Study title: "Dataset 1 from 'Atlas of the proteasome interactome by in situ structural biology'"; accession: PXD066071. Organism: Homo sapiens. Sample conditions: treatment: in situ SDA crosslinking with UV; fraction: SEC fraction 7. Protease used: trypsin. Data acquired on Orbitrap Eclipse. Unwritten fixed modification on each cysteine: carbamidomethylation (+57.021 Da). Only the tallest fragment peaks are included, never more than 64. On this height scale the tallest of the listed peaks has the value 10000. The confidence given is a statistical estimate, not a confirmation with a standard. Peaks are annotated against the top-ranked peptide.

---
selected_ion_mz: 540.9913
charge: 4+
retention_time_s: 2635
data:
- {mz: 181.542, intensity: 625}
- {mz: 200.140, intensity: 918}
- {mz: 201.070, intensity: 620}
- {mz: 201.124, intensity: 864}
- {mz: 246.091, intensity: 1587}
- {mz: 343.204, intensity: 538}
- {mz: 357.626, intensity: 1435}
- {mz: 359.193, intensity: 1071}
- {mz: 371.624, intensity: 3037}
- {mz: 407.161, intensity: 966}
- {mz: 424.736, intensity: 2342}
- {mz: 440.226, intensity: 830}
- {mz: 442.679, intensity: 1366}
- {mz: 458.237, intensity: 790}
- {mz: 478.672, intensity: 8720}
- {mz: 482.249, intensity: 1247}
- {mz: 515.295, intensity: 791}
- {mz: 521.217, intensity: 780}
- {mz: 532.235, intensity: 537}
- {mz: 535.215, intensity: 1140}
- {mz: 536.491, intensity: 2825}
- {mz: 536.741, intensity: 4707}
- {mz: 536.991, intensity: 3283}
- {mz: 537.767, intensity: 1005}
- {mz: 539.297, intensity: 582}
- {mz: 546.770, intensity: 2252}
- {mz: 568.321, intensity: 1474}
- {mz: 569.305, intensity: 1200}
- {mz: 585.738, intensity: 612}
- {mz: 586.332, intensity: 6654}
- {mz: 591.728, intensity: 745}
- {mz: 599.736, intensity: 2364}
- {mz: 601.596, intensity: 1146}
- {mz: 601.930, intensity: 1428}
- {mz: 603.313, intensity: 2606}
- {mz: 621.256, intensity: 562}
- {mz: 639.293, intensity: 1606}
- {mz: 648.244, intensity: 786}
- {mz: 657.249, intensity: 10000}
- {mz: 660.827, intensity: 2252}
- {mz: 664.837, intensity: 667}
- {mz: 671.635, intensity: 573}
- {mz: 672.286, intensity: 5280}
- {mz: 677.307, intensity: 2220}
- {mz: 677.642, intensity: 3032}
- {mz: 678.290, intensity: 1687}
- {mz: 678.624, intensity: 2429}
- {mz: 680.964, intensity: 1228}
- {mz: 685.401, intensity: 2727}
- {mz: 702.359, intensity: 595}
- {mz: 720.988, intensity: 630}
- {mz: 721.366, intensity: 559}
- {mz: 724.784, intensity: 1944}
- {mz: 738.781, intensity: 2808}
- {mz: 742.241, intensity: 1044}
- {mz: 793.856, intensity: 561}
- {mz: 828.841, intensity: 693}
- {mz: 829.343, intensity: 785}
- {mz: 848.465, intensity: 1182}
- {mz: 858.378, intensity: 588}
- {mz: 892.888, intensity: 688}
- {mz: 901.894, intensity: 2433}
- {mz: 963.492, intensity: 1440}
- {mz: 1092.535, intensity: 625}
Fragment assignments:
y3 +PDK	359.193
y4 +R	515.295
y5 +A	586.332
y6 +V	685.401
y6^2+	343.204
y7 +Y	848.465
y7^2+	424.736
y8 +D	963.492
y8^2+	482.249
y9 +E	1092.535
y9^2+	546.770
y10^2+ +L	603.313
y11^2+ +D	660.827
y14^2+ +E[Cation:Ca]EV	858.378
y15^3+ +S	601.596
y16^3+ +L	639.293
y17^3+ +N	677.307
b2 +MN	246.091
b6	742.241
y5-18	568.321
y5-17	569.305
y9-18^2+	537.767
parent-18^4+	536.491
parent-17^4+	536.741
parent^3+	720.988
internal-LS	201.124
internal-ARPD	440.226
parent-17^4+ M+1	536.991
y15^3+ M+1	601.930
y17^3+ M+1	677.642
Match: MNLSEEVDLEDYVARPDK with a calcium ion in place of two protons (+37.947 Da) (unlocalised)
How sure: 90%
Other candidates: none close
From protein: 26S proteasome regulatory subunit 6B (PSMC4, P43686)